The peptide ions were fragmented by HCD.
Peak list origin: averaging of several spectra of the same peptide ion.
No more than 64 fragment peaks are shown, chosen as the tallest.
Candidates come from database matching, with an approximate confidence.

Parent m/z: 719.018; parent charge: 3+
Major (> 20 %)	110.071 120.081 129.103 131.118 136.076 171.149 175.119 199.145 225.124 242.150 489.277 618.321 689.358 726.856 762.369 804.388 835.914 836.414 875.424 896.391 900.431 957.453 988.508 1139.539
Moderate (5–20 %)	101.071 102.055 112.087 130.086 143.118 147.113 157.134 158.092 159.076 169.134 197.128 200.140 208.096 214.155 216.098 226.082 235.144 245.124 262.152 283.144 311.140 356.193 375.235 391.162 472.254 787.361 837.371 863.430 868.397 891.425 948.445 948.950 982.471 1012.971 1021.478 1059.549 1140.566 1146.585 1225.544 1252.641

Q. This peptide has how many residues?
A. It contains 20 residues.

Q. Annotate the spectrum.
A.
175.12: y1
262.15: y2
375.24: y3
489.28: y4
618.32: y5
689.36: y6
726.86: y14²⁺
762.37: y15²⁺
835.91: y16²⁺
900.43: y17²⁺
957.45: y18²⁺
1021.48: y19²⁺
242.15: b2
356.19: b3
158.09: y1-NH3
245.12: y2-NH3
472.25: y4-NH3
891.43: y17-H2O²⁺
948.45: y18-H2O²⁺
1012.97: y19-NH3²⁺
225.12: b2-NH3
214.16: a2
159.08: internal SA
391.16: internal NEF
101.07: imm. Q
102.06: imm. E
112.09: imm. R-NH3
120.08: imm. F
836.41: y16²⁺ M+1
948.95: y18-H2O²⁺ M+1

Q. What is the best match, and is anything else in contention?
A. LQNEFAGNISALADAENISR plus a sodium ion in place of a proton (+21.982 Da), site not determined
Certainty: 99%